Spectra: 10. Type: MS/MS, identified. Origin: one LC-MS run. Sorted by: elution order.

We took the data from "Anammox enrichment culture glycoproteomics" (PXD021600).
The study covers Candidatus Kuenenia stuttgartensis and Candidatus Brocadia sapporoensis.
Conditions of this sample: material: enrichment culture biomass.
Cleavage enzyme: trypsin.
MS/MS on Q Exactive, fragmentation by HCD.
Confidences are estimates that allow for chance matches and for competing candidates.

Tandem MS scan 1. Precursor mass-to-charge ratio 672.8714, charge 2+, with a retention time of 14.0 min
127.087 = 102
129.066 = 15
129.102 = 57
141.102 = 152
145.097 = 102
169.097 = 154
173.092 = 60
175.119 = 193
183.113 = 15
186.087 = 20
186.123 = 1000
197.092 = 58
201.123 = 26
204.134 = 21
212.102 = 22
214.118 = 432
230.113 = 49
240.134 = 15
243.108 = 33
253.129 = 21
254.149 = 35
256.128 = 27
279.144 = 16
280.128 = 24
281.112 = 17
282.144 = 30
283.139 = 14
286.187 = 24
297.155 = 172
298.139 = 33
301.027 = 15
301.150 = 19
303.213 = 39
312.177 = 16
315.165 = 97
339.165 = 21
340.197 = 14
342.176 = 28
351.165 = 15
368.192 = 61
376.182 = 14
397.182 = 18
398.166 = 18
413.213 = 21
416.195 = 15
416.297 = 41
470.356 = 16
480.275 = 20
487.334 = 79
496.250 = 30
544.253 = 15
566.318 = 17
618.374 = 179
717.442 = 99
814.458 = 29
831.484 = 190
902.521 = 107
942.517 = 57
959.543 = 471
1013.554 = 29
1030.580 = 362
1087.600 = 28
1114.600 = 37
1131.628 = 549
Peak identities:
y1 +R: 175.119
y2 +K: 303.213
y3 +L: 416.297
y4 +A: 487.334
y5 +M: 618.374
y6 +V: 717.442
y7 +N: 831.484
y8 +A: 902.521
y9 +G: 959.543
y9(2+): 480.275
y10 +A: 1030.580
y11 +T: 1131.628
y11(2+): 566.318
b2 +NV: 214.118
b3 +T: 315.165
y2-NH3: 286.187
y7-NH3: 814.458
y9-NH3: 942.517
y10-NH3: 1013.554
y11-NH3: 1114.600
b2-NH3: 197.092
b3-H2O: 297.155
b3-NH3: 298.139
b4-H2O: 368.192
b6-H2O: 496.250
a2: 186.123
int AG: 129.066
int TA-CO: 145.097
int TA: 173.092
int VT-H2O: 183.113
int AN: 186.087
int VT: 201.123
int TAG-H2O: 212.102
int TAG: 230.113
int GAN: 243.108
int TAGA: 301.150
int GANV: 342.176
int ANVM: 416.195
Plausible peptides: {"NVTAGANVMALKR": "99%"}
Mods: none
Measured neutral mass: 1343.728 Da

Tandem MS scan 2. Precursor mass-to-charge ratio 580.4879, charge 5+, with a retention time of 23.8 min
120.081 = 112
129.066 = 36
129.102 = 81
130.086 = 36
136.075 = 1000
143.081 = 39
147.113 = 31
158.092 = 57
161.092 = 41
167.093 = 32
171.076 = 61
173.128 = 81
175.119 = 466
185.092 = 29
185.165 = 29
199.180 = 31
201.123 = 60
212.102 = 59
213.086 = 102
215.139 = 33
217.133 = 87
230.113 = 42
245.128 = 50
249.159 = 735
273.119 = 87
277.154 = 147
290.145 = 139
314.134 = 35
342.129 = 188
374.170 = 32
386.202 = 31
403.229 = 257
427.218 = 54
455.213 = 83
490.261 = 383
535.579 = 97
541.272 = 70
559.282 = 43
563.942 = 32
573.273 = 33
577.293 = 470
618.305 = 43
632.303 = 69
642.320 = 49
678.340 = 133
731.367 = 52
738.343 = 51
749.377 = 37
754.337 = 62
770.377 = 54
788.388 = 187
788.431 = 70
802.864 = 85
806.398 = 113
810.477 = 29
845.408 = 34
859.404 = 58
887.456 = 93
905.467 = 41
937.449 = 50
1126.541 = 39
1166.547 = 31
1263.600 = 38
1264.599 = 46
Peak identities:
y1 +R: 175.119
y2 +D: 290.145
y3 +L: 403.229
y4 +S: 490.261
y5 +S: 577.293
y6 +T: 678.340
y7 +A: 749.377
y8 +G: 806.398
y9 +V: 905.467
b2 +YL: 277.154
b13(2+): 770.377
y1-NH3: 158.092
y2-NH3: 273.119
y3-NH3: 386.202
y5-H2O: 559.282
y7-H2O: 731.367
y8-H2O: 788.388
y9-H2O: 887.456
a2: 249.159
int GA: 129.066
int SL-CO: 173.128
int PD-CO: 185.092
int SL: 201.123
int GAT-H2O: 212.102
int PD: 213.086
int PF-CO: 217.133
int GAT: 230.113
int PF: 245.128
int PDE: 342.129
int PDEI: 455.213
immonium F: 120.081
immonium Y: 136.075
Plausible peptides: {"YLPPFRHEGFTGHPDEIVGATSSLDR": "90%"}
Mods: none
Measured neutral mass: 2897.403 Da

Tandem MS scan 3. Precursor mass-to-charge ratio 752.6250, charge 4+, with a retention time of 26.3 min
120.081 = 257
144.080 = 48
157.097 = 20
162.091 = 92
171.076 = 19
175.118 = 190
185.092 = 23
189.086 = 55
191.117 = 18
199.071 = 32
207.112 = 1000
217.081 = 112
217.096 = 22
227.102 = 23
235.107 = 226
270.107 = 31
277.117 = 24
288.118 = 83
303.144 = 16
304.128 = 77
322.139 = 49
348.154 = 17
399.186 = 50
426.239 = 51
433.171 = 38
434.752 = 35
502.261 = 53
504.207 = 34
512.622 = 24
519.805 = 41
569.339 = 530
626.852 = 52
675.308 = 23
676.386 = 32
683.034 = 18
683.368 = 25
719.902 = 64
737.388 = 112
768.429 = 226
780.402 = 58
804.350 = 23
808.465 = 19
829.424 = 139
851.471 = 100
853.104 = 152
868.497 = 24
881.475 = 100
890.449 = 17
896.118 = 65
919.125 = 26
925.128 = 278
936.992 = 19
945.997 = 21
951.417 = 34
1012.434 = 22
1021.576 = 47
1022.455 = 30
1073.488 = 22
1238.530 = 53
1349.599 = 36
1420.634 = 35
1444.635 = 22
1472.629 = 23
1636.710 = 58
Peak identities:
y1 +R: 175.118
y4 +PTE: 502.261
y7 +PLR: 868.497
y7(2+): 434.752
y9(2+) +GL: 519.805
y10(2+) +V: 569.339
y11(2+) +D: 626.852
y12(2+) +V: 676.386
y13(2+) +S: 719.902
y14(2+) +P: 768.429
y14(3+): 512.622
y16(2+) +PE: 881.475
y17(2+) +E: 945.997
y18(3+) +R: 683.034
y19(3+) +Y: 737.388
y20(3+) +E: 780.402
y21(3+) +F: 829.424
y22(3+) +A: 853.104
y23(3+) +E: 896.118
y24(3+) +S: 925.128
b2 +SF: 235.107
b3 +S: 322.139
b12: 1472.629
y7-NH3: 851.471
y7-NH3(2+): 426.239
y9-NH3: 1021.576
y17-H2O(2+): 936.992
b2-H2O: 217.096
b3-H2O: 304.128
b4-H2O: 433.171
b5-H2O: 504.207
a2: 207.112
a12: 1444.635
int VG: 157.097
int PS: 185.092
int SE-CO: 189.086
int SE-H2O: 199.071
int SE: 217.081
int EP: 227.102
int SEA-H2O: 270.107
int FE: 277.117
int SEA: 288.118
int EAF: 348.154
int PSVD: 399.186
immonium F: 120.081
y18(3+) 13C: 683.368
Plausible peptides: {"SFSEAFEYREPEPSVDVGLPLRPTER": "99%"}
Mods: none
Measured neutral mass: 3006.471 Da

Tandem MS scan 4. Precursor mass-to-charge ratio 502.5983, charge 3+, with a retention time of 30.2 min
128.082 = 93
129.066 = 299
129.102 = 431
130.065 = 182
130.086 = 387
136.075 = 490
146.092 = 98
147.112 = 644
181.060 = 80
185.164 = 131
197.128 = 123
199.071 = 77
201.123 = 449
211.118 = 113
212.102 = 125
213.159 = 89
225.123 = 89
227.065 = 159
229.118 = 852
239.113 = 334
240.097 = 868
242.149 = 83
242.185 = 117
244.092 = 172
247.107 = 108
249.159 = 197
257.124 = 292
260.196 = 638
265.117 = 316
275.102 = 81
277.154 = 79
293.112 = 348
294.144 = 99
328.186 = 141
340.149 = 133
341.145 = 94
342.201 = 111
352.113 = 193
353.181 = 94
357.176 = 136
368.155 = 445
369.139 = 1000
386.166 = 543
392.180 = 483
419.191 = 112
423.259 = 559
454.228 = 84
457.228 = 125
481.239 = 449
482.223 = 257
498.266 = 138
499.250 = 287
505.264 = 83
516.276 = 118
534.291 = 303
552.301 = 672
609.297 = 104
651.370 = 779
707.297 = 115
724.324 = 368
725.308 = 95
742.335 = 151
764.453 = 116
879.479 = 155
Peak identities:
y1 +K: 147.112
y2 +L: 260.196
y3 +Y: 423.259
y4 +E: 552.301
y5 +V: 651.370
y6 +L: 764.453
y7 +D: 879.479
b2 +QQ: 257.124
b3 +E: 386.166
b4 +L: 499.250
b6 +QD: 742.335
y1-H2O: 129.102
y1-NH3: 130.086
y2-H2O: 242.185
y4-H2O: 534.291
b2-H2O: 239.113
b2-NH3: 240.097
b3-H2O: 368.155
b3-NH3: 369.139
b4-H2O: 481.239
b4-NH3: 482.223
b5-H2O: 609.297
b6-H2O: 724.324
b6-NH3: 725.308
int LV-CO: 185.164
int DL-CO: 201.123
int LV: 213.159
int DL: 229.118
int LQ: 242.149
int QD: 244.092
int YL-CO: 249.159
int EY-CO: 265.117
int EY-H2O: 275.102
int YL: 277.154
int EY: 293.112
int DLV: 328.186
int LVE: 342.201
int LQD: 357.176
int VEY: 392.180
int DLVE: 457.228
int LVEY: 505.264
immonium Y: 136.075
Plausible peptides: {"QQELQDLVEYLK": "99%"}
Mods: none
Measured neutral mass: 1504.773 Da

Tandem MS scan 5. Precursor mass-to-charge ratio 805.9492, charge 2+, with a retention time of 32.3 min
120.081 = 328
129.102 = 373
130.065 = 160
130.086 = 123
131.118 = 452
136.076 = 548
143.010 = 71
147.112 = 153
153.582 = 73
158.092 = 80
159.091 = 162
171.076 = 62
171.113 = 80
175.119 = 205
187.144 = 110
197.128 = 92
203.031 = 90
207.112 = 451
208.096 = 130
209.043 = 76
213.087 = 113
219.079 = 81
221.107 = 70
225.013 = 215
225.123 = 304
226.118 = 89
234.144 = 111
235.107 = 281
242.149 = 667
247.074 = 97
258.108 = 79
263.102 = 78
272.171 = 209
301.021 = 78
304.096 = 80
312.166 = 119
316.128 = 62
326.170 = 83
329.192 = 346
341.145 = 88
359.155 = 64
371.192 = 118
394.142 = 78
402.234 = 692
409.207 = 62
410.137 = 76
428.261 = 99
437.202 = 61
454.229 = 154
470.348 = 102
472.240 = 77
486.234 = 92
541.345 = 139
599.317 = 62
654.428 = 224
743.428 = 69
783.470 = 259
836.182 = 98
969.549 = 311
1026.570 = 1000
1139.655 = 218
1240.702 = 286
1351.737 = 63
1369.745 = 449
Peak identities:
y1 +R: 175.119
y2 +P: 272.171
y3 +G: 329.192
y4 +V: 428.261
y5 +L: 541.345
y6 +I: 654.428
y7 +E: 783.470
y8 +W: 969.549
y9 +G: 1026.570
y10 +L: 1139.655
y11 +T: 1240.702
y12 +E: 1369.745
b2 +LQ: 242.149
b3 +E: 371.192
b4 +T: 472.240
y1-NH3: 158.092
y3-NH3: 312.166
y12-H2O: 1351.737
b2-NH3: 225.123
b4-H2O: 454.229
int LG: 171.113
int QE: 258.108
int WE: 316.128
int QET-H2O: 341.145
int QET: 359.155
int LGWE: 486.234
immonium W: 159.091
Plausible peptides: {"LQETLGWEILVGPR": "99%"}
Mods: none
Measured neutral mass: 1609.884 Da

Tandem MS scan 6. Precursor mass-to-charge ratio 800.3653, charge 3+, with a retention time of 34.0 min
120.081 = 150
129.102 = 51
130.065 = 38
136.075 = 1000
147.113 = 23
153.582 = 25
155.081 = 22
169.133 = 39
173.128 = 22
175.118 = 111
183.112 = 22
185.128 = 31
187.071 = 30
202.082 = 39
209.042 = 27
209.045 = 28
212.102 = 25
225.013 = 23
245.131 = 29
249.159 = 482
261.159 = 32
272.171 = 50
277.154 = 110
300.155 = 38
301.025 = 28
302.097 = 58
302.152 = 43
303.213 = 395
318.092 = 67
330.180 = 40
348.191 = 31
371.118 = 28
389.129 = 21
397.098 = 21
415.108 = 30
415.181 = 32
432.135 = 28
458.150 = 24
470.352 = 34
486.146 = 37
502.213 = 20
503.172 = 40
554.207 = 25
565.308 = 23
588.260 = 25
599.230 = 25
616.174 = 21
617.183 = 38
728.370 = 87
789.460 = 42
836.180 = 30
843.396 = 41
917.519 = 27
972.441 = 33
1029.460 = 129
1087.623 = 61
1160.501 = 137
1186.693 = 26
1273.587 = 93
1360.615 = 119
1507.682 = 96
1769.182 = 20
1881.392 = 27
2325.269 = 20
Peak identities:
y1 +R: 175.118
y2 +K: 303.213
y4 +FD: 565.308
y5 +Y: 728.370
y6 +D: 843.396
y7 +E: 972.441
y8 +G: 1029.460
y9 +M: 1160.501
y10 +I: 1273.587
y11 +S: 1360.615
y12 +F: 1507.682
b2 +YL: 277.154
a2: 249.159
int AL: 185.128
int DA: 187.071
int NS: 202.082
int IM: 245.131
int LF: 261.159
int DAL: 300.155
int DDA: 302.097
int IMG: 302.152
int SDD: 318.092
int LFS-H2O: 330.180
int LFS: 348.191
int SDDA: 389.129
int DDAL: 415.181
int NSDD: 432.135
immonium F: 120.081
immonium Y: 136.075
Plausible peptides: {"YLNSDDALFSIMGEDYFDKR": "99%"}
Mods: none
Measured neutral mass: 2398.074 Da

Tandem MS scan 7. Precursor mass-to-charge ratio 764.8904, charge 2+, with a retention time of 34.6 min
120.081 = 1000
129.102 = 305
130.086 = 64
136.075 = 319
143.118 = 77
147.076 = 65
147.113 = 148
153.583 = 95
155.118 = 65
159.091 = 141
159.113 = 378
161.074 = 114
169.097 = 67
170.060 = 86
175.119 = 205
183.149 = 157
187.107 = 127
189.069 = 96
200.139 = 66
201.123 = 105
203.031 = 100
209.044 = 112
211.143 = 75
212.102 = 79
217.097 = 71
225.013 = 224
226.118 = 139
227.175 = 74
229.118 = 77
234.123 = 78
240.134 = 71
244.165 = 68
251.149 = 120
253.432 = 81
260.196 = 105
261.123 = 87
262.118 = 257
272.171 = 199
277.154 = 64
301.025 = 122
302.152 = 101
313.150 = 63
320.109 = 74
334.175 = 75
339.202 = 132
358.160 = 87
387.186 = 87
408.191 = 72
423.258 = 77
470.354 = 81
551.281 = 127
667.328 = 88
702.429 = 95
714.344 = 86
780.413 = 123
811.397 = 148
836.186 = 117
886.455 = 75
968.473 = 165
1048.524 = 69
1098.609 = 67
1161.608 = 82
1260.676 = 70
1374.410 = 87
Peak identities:
y1 +K: 147.113
y2 +L: 260.196
y3 +Y: 423.258
y5 +DE: 667.328
y6 +I: 780.413
y8 +GM: 968.473
b2 +SV: 187.107
b3 +F: 334.175
y1-H2O: 129.102
y1-NH3: 130.086
b2-H2O: 169.097
a2: 159.113
int IGM: 302.152
int IDE: 358.160
immonium F: 120.081
immonium Y: 136.075
Plausible peptides: {"SVFNIGMIDEYLK": "99%"}
Mods: none
Measured neutral mass: 1527.766 Da

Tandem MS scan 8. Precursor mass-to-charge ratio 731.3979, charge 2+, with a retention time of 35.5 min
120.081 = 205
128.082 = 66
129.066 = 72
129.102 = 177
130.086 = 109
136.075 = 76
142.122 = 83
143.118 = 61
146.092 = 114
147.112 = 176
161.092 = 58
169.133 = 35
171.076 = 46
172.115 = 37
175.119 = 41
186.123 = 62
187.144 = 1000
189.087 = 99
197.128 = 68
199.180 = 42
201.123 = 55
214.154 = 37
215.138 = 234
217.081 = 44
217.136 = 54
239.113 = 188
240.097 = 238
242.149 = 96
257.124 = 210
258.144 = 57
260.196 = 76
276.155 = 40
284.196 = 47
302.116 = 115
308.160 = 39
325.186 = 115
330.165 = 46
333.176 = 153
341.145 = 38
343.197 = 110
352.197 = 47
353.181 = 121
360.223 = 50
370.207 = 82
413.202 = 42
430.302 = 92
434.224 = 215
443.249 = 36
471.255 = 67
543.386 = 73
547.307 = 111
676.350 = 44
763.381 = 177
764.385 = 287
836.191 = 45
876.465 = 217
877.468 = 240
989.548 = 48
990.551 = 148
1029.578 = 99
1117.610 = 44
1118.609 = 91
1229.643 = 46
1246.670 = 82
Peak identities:
y1 +K: 147.112
y2 +L: 260.196
y4 +GL: 430.302
y5 +L: 543.386
y9: 1029.578
b2 +ST: 189.087
y1-H2O: 129.102
y1-NH3: 130.086
b2-H2O: 171.076
b3-H2O: 302.116
a2: 161.092
Plausible peptides: {"STMLDEEILGLLK": "90%"}
Mods: none
Measured neutral mass: 1460.781 Da

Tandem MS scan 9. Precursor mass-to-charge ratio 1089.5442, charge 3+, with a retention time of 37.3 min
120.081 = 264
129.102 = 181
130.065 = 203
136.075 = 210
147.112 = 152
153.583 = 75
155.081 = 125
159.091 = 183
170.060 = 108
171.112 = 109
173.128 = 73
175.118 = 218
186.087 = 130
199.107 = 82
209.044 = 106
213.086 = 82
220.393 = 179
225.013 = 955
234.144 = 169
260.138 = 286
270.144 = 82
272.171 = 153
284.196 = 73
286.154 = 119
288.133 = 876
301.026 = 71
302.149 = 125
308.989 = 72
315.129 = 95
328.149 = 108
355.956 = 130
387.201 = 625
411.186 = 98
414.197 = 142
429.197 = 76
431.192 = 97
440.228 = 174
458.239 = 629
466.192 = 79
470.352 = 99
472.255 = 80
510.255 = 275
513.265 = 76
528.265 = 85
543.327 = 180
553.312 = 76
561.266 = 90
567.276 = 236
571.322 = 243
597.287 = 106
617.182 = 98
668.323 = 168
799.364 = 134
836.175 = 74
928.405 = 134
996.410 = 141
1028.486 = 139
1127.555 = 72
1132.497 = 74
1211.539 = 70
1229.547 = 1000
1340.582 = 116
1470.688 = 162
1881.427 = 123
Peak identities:
y1 +K: 147.112
y2 +S: 234.144
y4 +FE: 510.255
y5 +G: 567.276
y6 +T: 668.323
y7 +M: 799.364
y8 +E: 928.405
y10 +GF: 1132.497
y11 +P: 1229.547
y13 +LQ: 1470.688
b2 +TW: 288.133
b3 +V: 387.201
b4 +A: 458.239
b5 +I: 571.322
y1-H2O: 129.102
y11-H2O: 1211.539
y12-NH3: 1340.582
b4-H2O: 440.228
b5-H2O: 553.312
a2: 260.138
a5: 543.327
int PG: 155.081
int VA: 171.112
int GQ: 186.087
int VAI: 284.196
int WV: 286.154
int PGF: 302.149
int GQE: 315.129
int PET: 328.149
int VGQE: 414.197
int PETT: 429.197
int PGFE: 431.192
int PETTV: 528.265
immonium F: 120.081
immonium W: 159.091
Plausible peptides: {"TWVAIPETTVSVGQEVVLQPGFEMTGFESK": "90%"}
Mods: none
Measured neutral mass: 3265.611 Da

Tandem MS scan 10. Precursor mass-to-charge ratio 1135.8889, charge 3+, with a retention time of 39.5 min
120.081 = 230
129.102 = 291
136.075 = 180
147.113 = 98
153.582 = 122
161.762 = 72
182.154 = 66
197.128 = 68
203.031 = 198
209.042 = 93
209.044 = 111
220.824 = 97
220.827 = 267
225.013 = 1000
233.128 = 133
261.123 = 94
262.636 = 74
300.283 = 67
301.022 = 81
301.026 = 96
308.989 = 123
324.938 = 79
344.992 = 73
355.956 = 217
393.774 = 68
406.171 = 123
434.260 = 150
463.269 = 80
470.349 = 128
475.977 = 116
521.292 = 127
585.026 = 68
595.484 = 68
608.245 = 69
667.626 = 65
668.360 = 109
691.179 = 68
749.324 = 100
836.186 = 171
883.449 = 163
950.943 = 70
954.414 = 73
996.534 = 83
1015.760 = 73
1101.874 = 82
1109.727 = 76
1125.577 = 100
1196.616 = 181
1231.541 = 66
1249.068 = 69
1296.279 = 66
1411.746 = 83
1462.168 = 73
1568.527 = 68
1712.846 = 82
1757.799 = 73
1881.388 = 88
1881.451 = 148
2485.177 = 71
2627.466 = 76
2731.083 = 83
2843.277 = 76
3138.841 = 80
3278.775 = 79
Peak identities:
y1 +K: 147.113
y4 +TSV: 434.260
y5 +S: 521.292
y6 +F: 668.360
y8 +SQ: 883.449
y9 +L: 996.534
y10 +E: 1125.577
y11 +A: 1196.616
b5: 406.171
b12: 1231.541
y1-H2O: 129.102
b7-H2O: 608.245
immonium F: 120.081
immonium Y: 136.075
Plausible peptides: {"GSGGFGYDPVFFVPYYNQTLAELSQFSTSVK": "90%"}
Mods: none
Measured neutral mass: 3404.645 Da